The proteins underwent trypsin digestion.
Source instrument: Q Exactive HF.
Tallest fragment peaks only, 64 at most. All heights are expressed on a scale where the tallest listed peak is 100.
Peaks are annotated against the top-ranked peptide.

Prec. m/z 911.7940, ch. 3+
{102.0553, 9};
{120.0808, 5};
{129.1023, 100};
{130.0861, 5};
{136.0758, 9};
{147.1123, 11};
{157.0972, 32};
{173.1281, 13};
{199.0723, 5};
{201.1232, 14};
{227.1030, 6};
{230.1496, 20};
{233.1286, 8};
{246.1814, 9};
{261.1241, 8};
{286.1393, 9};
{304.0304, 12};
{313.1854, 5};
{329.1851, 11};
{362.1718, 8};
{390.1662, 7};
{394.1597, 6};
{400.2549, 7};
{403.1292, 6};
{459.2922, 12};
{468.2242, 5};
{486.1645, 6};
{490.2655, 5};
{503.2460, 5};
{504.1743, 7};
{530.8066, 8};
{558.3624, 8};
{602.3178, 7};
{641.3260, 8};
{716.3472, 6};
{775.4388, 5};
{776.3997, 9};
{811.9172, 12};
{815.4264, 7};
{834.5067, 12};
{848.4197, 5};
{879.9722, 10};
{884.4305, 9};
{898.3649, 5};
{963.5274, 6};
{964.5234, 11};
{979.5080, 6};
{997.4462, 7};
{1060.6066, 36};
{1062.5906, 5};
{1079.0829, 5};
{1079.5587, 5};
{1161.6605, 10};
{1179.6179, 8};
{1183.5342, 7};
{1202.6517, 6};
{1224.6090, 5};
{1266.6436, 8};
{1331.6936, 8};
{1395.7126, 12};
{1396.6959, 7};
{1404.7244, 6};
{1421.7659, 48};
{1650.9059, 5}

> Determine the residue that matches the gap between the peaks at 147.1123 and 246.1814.
The distance between the peaks is 99.0691, which fits the residue mass of valine (V), 99.0684.

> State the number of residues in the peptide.
Residue count: 24.

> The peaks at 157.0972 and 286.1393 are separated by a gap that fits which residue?
The two peaks differ by 129.0421; this matches glutamate (E), residue mass 129.0426.

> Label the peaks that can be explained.
y1	147.1123
y2	246.1814
y3++	173.1281
y4	459.2922
y4++	230.1496
y5	558.3624
y7	834.5067
y9	1060.6066
y9++	530.8066
y10	1161.6605
y12	1421.7659
y13++	775.4388
y14	1650.9059
y18++	1079.0829
y21++	1224.6090
b2	157.0972
b3	286.1393
y1-NH3	130.0861
y12-NH3	1404.7244
a2	129.1023
int(PE)	227.1030
int(PY-CO)	233.1286
int(PY)	261.1241
int(VNV)	313.1854
int(PYT)	362.1718
int(PEY)	390.1662
int(TEY)	394.1597
int(TKPY)	490.2655
int(PEYL)	503.2460
int(PEYLV)	602.3178
imm(E)	102.0553
imm(Y)	136.0758

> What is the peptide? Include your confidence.
GVESGM(+15.99)TEYITKPYTPEYLVNVVK
Conf.: 99%
Close rivals: none in contention